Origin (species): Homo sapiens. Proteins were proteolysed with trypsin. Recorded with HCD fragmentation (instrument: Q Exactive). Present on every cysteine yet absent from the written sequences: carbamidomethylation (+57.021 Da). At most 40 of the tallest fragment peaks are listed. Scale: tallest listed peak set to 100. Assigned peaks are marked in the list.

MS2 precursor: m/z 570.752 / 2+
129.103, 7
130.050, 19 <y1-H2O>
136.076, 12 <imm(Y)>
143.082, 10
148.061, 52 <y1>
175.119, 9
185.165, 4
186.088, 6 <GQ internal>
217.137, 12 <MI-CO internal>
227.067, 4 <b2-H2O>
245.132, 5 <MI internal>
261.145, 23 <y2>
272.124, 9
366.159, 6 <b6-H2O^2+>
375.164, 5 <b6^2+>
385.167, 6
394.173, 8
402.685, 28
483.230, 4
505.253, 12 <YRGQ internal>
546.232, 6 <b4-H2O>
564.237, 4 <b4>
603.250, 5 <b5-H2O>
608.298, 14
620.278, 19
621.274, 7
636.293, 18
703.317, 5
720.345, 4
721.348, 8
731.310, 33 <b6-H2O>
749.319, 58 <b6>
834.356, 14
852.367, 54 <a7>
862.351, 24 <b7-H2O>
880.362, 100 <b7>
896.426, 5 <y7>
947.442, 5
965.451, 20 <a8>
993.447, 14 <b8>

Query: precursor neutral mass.
1139.489 Da. Working: subtract the proton mass 1.00728 from the m/z, then multiply by 2.

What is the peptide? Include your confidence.
* EDYRGQMIE (confidence 0.99)

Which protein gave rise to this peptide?
Gamma-crystallin D (CRYGD, P07320), residues 96 to 104.

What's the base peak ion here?
The ion b7 accounts for m/z 880.362: the first 7 residues (EDYRGQM), charge 1+.